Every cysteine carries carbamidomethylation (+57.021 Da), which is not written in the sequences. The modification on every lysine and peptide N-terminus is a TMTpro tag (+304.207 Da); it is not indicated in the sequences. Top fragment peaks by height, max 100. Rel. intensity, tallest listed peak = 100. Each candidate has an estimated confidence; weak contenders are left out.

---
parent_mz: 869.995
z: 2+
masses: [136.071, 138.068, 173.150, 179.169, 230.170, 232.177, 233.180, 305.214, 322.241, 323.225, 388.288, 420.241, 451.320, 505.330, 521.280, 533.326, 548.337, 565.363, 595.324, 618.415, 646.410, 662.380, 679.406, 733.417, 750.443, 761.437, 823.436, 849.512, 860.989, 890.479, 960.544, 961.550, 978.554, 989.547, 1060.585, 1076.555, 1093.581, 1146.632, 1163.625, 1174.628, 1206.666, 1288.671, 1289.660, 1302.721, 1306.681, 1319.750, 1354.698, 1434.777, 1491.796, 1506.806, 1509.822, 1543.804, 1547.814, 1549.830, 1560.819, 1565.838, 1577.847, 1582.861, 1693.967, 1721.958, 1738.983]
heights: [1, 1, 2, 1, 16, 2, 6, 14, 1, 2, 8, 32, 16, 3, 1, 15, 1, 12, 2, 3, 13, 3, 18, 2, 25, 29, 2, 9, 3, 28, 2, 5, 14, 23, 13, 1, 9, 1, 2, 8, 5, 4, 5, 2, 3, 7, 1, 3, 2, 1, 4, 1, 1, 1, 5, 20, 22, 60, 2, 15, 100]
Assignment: DLLDEVANNK
ID confidence: firm
Elemental formula: C63[13C]14H129N15[15N]4O25; Monoisotopic mass: 1737.9758 Da; Explained intensity: 69%; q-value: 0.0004; Protein: Spectrin beta chain, erythrocytic-like (LOC103067093, A0A9F2WA83); Measured neutral mass: 1737.975 Da
Marked peaks: 451.320 y(1) | 565.363 y(2) | 679.406 y(3) | 750.443 y(4) | 849.512 y(5) | 978.554 y(6) | 1093.581 y(7) | 1206.666 y(8) | 1319.750 y(9) | 420.241 b(1) | 533.326 b(2) | 646.410 b(3) | 761.437 b(4) | 890.479 b(5) | 989.547 b(6) | 1060.585 b(7) | 1174.628 b(8) | 1288.671 b(9) | 548.337 y(2)-NH3 | 662.380 y(3)-NH3 | 733.417 y(4)-NH3 | 960.544 y(6)-H2O | 1076.555 y(7)-NH3 | 595.324 y(8)-NH3++ | 1302.721 y(9)-NH3 | 505.330 a(2) | 618.415 a(3) | 961.550 a(6) | 1146.632 a(8) | 860.989 p-H2O++ | 1738.983 p | 305.214 intact tag

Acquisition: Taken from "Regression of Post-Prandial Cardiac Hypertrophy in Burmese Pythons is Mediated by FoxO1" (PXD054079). Species sampled: Python bivittatus. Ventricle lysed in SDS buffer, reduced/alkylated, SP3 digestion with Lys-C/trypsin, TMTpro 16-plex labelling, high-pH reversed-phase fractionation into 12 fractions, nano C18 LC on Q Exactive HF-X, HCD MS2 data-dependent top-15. Proteins were subjected to digestion with trypsin. The mass spectrometer used for acquisition was Q Exactive HF-X. The software merged each recognised isotope cluster into one peak at charge 1.